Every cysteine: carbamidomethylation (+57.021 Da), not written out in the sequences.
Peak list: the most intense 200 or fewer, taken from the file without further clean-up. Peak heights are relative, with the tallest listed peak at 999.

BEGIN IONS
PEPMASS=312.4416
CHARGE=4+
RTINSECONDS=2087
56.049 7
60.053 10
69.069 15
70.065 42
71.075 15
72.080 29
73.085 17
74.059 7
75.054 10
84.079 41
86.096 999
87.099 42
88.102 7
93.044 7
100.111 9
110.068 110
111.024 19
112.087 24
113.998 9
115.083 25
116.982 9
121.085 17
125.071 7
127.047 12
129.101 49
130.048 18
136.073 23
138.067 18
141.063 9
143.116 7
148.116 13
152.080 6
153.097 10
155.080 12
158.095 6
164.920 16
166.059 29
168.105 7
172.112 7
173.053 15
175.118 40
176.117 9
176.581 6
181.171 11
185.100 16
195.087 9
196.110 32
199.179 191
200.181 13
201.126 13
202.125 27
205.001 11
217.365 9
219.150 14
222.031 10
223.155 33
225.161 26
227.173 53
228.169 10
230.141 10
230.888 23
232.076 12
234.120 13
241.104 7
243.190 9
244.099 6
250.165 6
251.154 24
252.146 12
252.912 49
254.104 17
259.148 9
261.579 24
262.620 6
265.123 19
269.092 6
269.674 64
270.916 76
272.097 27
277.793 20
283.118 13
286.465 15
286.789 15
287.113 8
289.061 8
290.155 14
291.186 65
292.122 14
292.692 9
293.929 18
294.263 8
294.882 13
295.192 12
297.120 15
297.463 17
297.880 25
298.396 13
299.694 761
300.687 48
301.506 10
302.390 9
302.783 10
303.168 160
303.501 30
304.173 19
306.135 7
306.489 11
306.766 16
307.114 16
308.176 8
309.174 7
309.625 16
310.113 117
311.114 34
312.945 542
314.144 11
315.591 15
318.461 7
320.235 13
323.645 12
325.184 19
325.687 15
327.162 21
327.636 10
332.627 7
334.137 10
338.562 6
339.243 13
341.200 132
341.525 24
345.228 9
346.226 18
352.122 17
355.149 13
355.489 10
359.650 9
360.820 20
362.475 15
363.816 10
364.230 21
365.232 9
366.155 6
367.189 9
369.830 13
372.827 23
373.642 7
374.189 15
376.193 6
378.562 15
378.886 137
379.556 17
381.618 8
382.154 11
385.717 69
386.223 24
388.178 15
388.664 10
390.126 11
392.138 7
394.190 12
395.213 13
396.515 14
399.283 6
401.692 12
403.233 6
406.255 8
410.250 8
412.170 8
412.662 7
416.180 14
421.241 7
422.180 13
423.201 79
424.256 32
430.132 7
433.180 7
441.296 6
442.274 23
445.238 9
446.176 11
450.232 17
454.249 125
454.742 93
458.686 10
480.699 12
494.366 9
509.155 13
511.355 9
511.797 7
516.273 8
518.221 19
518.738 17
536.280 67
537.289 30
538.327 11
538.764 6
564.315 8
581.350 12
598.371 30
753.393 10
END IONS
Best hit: LIIHGDPGIRR (confidence 0.85)
Modified residues: none
Precursor error: +5.4 ppm
Share of listed intensity explained: 47%
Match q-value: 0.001
Source protein: Uncharacterized protein (HFX_0661, I3R2C5)
Residues: 4-14
Species: Haloferax mediterranei
Observed mass: 1245.737 Da
Residues whose order the peaks leave open: G5-D6, P7-R10
Peak labels: 175.118 = y1 +R, 598.371 = y5, 299.694 = y5++, 385.717 = y7++ +GD, 454.249 = y8++ +H, 303.168 = y8+++, 378.562 = y10+++ +II, 227.173 = b2 +LI, 325.184 = b6++, 158.095 = y1-NH3, 581.350 = y5-NH3, 753.393 = y7-NH3, 445.238 = y8-H2O++, 199.179 = a2, 155.080 = int. PG, 195.087 = int. HG, 310.113 = int. HGD, 423.201 = int. IHGD, 70.065 = imm P, 86.096 = imm L/I, 110.068 = imm H, 112.087 = imm R-NH3, 87.099 = imm L/I isotope, 88.102 = imm L/I 2nd isotope, 200.181 = a2 isotope, 303.501 = y8+++ isotope, 311.114 = int. HGD isotope, 325.687 = b6++ isotope

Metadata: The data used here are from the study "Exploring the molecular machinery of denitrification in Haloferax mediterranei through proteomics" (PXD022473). Sample organism: Haloferax mediterranei ATCC 33500. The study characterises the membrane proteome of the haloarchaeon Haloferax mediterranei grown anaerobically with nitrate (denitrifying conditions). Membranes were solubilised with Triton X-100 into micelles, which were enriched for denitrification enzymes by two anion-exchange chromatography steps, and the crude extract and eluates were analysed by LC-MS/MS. The digesting enzyme was trypsin. The data were collected using CID fragmentation.